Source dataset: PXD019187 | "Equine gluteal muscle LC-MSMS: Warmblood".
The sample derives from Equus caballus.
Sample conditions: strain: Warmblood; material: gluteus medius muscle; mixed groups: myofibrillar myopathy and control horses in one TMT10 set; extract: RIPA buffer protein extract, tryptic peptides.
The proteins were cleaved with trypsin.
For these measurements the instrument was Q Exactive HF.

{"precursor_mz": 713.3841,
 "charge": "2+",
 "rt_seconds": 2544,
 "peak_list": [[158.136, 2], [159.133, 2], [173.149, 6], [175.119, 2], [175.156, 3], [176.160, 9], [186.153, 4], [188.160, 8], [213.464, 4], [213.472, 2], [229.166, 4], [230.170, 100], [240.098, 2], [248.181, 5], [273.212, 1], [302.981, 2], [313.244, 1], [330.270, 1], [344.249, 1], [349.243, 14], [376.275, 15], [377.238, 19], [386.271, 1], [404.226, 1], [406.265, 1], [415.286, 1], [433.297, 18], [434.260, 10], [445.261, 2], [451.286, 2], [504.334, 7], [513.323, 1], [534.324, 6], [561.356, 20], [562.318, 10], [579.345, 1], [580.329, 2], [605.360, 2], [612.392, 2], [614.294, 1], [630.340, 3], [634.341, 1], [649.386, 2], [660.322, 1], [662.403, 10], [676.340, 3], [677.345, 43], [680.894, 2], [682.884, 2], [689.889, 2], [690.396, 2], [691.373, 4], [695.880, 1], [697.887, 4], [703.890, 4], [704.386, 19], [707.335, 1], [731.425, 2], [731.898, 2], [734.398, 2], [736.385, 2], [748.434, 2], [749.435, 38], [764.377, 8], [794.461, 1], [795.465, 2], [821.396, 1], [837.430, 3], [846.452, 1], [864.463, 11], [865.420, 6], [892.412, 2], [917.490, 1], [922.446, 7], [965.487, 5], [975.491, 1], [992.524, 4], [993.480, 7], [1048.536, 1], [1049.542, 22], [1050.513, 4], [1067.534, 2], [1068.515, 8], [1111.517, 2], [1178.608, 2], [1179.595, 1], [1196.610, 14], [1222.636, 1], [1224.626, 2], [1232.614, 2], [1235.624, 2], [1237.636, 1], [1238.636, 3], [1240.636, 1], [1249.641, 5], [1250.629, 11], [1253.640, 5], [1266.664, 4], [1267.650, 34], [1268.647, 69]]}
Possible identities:
* (tmt)-FGQDSTGAGK(tmt) | very strong
Modified residues: a TMT 6/10/11-plex tag on the N-terminus and a TMT 6/10/11-plex tag on K10
Formula: C56[13C]8H102N14[15N]2O20
Calculated monoisotopic mass: 1424.7665 Da
Mass error: -9.0 ppm
Bond coverage: 9 of 9
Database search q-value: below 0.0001
Neutral mass: 1424.754 Da
Peak identities: 376.275 is y1 +K(tmt), 433.297 is y2 +G, 504.334 is y3 +A, 561.356 is y4 +G, 662.403 is y5 +T, 749.435 is y6 +S, 864.463 is y7 +D, 992.524 is y8 +Q, 1049.542 is y9 +G, 377.238 is b1 +(tmt)-F, 434.260 is b2 +G, 562.318 is b3 +Q, 677.345 is b4 +D, 764.377 is b5 +S, 865.420 is b6 +T, 922.446 is b7 +G, 993.480 is b8 +A, 1050.513 is b9 +G, 415.286 is y2-H2O, 731.425 is y6-H2O, 846.452 is y7-H2O, 660.322 is b4-NH3, 349.243 is a1, 406.265 is a2, 534.324 is a3, 736.385 is a5, 837.430 is a6, 965.487 is a8, 704.386 is prec-H2O²⁺, 230.170 is tag ion